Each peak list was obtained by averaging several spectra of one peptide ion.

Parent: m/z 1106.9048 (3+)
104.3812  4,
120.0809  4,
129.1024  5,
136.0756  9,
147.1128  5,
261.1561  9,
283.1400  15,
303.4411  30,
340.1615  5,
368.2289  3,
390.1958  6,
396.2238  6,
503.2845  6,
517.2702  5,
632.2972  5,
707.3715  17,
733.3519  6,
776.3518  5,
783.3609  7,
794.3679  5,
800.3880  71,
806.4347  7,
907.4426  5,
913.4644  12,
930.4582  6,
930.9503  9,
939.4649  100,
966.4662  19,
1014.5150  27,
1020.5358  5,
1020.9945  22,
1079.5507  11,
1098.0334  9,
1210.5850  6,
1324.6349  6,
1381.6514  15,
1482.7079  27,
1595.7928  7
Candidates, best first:
#1 GQTAYSSVILGNVGNQLLTM(+15.99)QITLPADNQQK	very likely
Molecular formula: C142H236N40O49S
Theoretical neutral mass: 3317.6926 Da
Explained intensity: 33%
Residues the ladder does not order: G1-V8, G11-I22, P25-A26, N28-Q30
Fragment ions:
129.1024: y1-H2O
136.0756: imm(Y)
147.1128: y1
340.1615: b4-H2O
517.2702: y4
632.2972: y5
776.3518: b8-H2O
783.3609: y7-NH3
794.3679: b8
800.3880: y7
907.4426: b9
913.4644: y8
1014.5150: y9
1020.5358: b10

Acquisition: Material from Escherichia coli was analysed. The spectra were recorded with HCD fragmentation.